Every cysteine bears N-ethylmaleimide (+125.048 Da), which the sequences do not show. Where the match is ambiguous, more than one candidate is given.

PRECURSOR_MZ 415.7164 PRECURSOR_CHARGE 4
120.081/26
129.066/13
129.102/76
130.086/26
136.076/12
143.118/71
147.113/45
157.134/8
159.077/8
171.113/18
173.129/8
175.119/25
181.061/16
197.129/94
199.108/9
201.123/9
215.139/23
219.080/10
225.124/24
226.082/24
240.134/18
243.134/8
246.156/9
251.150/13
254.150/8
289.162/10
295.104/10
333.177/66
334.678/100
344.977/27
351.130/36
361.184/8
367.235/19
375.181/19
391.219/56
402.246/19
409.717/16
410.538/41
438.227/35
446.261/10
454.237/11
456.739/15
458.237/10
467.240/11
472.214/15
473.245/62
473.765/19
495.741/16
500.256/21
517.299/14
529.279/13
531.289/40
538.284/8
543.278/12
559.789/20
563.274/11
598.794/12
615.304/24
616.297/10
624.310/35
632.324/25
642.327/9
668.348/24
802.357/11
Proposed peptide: ELGIEKDDKDAIGEK
Estimated confidence: 0.99
Also possible: nothing close
Modified residues: none
Calculated mass: 1658.8363 Da
Precursor error: +0.1 ppm
Bonds covered: 11 of 14
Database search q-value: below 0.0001
Species: Drosophila melanogaster
Peak labels:
120.081/26 <unknown>
129.066/13 <unknown>
129.102/76 <y1-H2O>
130.086/26 <y1-NH3>
136.076/12 <unknown>
143.118/71 <unknown>
147.113/45 <y1>
157.134/8 <unknown>
159.077/8 <unknown>
171.113/18 <unknown>
173.129/8 <unknown>
175.119/25 <unknown>
181.061/16 <unknown>
197.129/94 <unknown>
199.108/9 <unknown>
201.123/9 <unknown>
215.139/23 <a2>
219.080/10 <unknown>
225.124/24 <b2-H2O>
226.082/24 <unknown>
240.134/18 <unknown>
243.134/8 <b2>
246.156/9 <unknown>
251.150/13 <unknown>
254.150/8 <unknown>
289.162/10 <unknown>
295.104/10 <unknown>
333.177/66 <y3>
334.678/100 <unknown>
344.977/27 <unknown>
351.130/36 <unknown>
361.184/8 <unknown>
367.235/19 <unknown>
375.181/19 <unknown>
391.219/56 <unknown>
402.246/19 <unknown>
409.717/16 <unknown>
410.538/41 <unknown>
438.227/35 <y8 2+>
446.261/10 <y4>
454.237/11 <y12 3+>
456.739/15 <unknown>
458.237/10 <unknown>
467.240/11 <unknown>
472.214/15 <unknown>
473.245/62 <y13 3+>
473.765/19 <unknown>
495.741/16 <y9 2+>
500.256/21 <unknown>
517.299/14 <y5>
529.279/13 <unknown>
531.289/40 <unknown>
538.284/8 <unknown>
543.278/12 <unknown>
559.789/20 <y10 2+>
563.274/11 <b10-H2O 2+>
598.794/12 <b11-H2O 2+>
615.304/24 <y6-NH3>
616.297/10 <unknown>
624.310/35 <y11 2+>
632.324/25 <y6>
642.327/9 <unknown>
668.348/24 <unknown>
802.357/11 <unknown>

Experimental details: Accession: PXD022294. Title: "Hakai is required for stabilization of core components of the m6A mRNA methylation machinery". Sample source (organism): Drosophila melanogaster. Protease: trypsin. Measured on Q Exactive Plus (HCD).